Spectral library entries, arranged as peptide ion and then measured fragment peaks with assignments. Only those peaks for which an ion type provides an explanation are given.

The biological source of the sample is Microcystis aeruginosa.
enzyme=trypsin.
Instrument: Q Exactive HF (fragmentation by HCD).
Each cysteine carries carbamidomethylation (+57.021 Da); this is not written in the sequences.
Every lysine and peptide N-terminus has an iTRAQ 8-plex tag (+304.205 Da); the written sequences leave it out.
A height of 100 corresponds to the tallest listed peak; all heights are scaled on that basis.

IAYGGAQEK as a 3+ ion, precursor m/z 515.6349
101.071 34 immonium Q
102.055 18 immonium E
136.076 100 immonium Y
186.087 9 int(GGA)
278.113 12 int(YGG)
305.209 52 cleaved tag
345.705 20 y3-H2O(2+)
390.298 15 a1
418.293 91 b1
451.314 77 y1
489.327 86 b2
562.349 12 y2-H2O
580.356 30 y2
624.398 9 a3
652.398 14 b3
691.390 19 y3-NH3
709.414 12 b4
766.435 42 b5
837.469 7 b6
Match confidence: 0.99

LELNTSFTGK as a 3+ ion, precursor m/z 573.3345
102.055 12 immonium E
305.209 42 cleaved tag
390.298 14 a1
418.293 90 b1
451.315 66 y1
508.337 72 y2
519.340 10 a2
547.336 100 b2
609.384 43 y3
660.421 42 b3
756.453 14 y4
774.462 27 b4
857.499 9 b5-H2O
944.531 16 y6
Match confidence: 0.99

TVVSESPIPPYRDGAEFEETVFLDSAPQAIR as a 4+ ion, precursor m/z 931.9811
102.055 15 immonium E
136.076 9 immonium Y
175.119 56 y1
185.092 10 int(SP)
226.118 19 int(PQ)
259.092 16 int(EE)
297.155 19 int(APQ)
406.256 19 b1
487.309 10 b2-H2O
505.325 33 b2
567.323 16 y5-NH3
584.351 100 y5
604.393 36 b3
655.392 24 y6
691.418 14 b4
742.419 61 y7
820.469 18 b5
839.436 10 y8-H2O
857.446 71 y8
889.489 39 b6-H2O
907.505 42 b6
970.529 45 y9
1002.027 17 b16(2+)
1117.613 85 y10
1140.080 12 b18(2+)
1204.591 10 b19(2+)
1246.123 22 b20-H2O(2+)
Match confidence: 0.99

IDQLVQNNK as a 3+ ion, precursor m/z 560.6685
101.071 22 immonium Q
305.209 36 cleaved tag
390.298 5 a1
418.293 46 b1
451.315 47 y1
533.320 58 b2
548.327 7 y2-NH3
565.356 13 y2
633.385 9 a3
661.378 100 b3
679.399 14 y3
746.468 13 a4
774.463 43 b4
790.430 10 y4-NH3
807.468 5 y4
873.532 6 b5
Match confidence: 0.99

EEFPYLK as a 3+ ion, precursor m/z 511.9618
102.055 10 immonium E
136.076 12 immonium Y
305.209 33 cleaved tag
406.255 7 a1
434.251 48 b1
451.314 100 y1
535.300 17 a2
563.294 90 b2
564.397 39 y2
682.368 22 a3
710.362 57 b3
727.461 12 y3
824.509 4 y4
942.479 5 a5
970.469 5 b5
Match confidence: 0.99